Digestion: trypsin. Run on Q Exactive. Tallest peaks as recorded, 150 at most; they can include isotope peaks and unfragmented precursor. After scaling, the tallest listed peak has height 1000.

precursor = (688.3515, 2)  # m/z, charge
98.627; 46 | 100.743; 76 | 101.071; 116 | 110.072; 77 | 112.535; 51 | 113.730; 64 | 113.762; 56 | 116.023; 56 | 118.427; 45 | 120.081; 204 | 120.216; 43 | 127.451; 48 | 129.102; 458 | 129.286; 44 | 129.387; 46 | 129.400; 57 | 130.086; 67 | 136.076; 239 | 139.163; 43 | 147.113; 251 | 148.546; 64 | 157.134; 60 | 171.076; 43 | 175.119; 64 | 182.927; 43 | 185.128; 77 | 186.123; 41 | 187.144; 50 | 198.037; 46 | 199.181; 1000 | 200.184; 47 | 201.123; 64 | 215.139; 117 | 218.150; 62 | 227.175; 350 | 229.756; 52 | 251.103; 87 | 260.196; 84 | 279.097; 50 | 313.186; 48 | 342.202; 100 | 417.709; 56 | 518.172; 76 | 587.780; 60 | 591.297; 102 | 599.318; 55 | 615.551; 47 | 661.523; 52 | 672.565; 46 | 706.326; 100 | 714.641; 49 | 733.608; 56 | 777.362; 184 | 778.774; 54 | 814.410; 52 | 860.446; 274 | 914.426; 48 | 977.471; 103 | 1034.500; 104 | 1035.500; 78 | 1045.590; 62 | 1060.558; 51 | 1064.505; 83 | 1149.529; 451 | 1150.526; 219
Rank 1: LLDSGLADTDDIK
Est. probability: 0.99
PTMs: none
Formula: C58H98N14O24
Precursor error: +0.4 ppm
Explained intensity: 51%
Cleavages seen: 7 of 12
Neutral mass: 1374.688 Da
Stretches of unproven order: S4-L6, T9-D11
What each peak is: y1 +K 147.113; y2 +I 260.196; y5 +TDD 591.297; y6 +D 706.326; y7 +A 777.362; y10 +SGL 1034.500; y11 +D 1149.529; b2 +LL 227.175; b3 +D 342.202; y1-H2O 129.102; y1-NH3 130.086; a2 199.181; a2 13C 200.184; y10 13C 1035.500; y11 13C 1150.526
Probable second peptide in the scan: LAQSYSQYFAAK, charge 2, m/z 688.85; its peaks: b2 185.128; y2 218.150; b3 313.186; y5 599.318; y7 814.410; y8 977.471; y9 1064.505